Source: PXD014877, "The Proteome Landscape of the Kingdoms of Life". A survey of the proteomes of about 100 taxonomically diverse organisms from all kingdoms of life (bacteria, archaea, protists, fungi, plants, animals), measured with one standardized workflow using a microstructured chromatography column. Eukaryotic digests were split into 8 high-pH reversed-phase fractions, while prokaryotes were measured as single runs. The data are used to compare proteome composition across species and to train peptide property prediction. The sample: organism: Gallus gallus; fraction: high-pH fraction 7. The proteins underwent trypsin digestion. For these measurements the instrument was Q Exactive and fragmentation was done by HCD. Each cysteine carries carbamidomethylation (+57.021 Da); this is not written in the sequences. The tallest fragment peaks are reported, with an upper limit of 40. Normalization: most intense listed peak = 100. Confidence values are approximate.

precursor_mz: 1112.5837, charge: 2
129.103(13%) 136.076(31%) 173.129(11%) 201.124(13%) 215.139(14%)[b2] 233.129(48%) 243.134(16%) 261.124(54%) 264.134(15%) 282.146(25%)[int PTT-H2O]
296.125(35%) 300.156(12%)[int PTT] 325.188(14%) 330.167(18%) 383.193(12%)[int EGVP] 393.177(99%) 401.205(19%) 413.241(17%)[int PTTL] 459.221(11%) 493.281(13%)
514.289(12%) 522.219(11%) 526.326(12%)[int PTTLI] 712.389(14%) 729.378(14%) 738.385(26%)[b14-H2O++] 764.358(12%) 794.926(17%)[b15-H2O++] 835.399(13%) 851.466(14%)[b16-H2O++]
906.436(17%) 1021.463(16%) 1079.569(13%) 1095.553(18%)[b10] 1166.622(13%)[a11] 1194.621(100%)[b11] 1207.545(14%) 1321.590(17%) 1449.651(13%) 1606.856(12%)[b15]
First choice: LTALEMLHEGVPTTLIADSAAA, 60%
Observed mass: 2223.153 Da